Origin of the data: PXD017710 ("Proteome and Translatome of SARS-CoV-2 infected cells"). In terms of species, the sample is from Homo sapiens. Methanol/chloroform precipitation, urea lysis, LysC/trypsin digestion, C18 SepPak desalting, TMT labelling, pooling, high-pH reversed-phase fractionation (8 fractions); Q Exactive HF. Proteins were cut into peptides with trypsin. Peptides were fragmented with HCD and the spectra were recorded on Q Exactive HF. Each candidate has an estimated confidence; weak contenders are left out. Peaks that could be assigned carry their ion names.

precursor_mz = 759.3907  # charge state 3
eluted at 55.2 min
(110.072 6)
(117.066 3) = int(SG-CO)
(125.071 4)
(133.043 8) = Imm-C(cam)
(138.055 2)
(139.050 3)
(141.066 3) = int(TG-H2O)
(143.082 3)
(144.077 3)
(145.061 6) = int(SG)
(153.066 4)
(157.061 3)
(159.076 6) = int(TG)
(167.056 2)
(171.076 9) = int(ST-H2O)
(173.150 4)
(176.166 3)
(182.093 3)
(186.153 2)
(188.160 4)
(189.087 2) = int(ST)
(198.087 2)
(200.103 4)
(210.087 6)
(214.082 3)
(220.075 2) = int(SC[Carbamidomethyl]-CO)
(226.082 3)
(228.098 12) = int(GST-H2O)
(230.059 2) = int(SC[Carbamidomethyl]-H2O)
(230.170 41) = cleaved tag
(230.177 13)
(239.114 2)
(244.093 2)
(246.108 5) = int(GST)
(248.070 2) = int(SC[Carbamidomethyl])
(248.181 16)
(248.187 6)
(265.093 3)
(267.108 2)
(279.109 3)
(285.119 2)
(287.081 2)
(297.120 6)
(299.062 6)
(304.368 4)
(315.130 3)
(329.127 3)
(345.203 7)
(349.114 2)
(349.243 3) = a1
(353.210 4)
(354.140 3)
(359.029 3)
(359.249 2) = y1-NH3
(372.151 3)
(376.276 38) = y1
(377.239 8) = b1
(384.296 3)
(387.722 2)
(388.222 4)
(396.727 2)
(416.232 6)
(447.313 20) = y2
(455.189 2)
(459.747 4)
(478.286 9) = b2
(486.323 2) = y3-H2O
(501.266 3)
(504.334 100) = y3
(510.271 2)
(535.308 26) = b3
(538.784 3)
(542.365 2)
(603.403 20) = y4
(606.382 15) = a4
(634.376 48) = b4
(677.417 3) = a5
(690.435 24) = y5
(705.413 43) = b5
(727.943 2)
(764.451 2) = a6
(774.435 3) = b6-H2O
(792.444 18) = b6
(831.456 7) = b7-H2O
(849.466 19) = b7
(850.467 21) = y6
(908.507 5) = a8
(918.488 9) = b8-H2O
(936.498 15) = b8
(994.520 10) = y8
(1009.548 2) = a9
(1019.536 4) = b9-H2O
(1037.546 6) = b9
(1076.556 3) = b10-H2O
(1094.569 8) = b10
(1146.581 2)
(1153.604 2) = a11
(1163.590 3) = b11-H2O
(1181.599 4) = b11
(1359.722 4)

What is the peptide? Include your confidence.
[TMT6plex]-FTGVASGSTGSTGSC[Carbamidomethyl]SVGAK[TMT6plex] [99%]

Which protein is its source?
Serine/threonine-protein kinase tousled-like 1 (TLK1, Q9UKI8), residues 67 to 86.

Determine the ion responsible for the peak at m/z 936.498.
You are looking at b8 at m/z 936.498, which corresponds to the first 8 residues (FTGVASGS), charge 1+.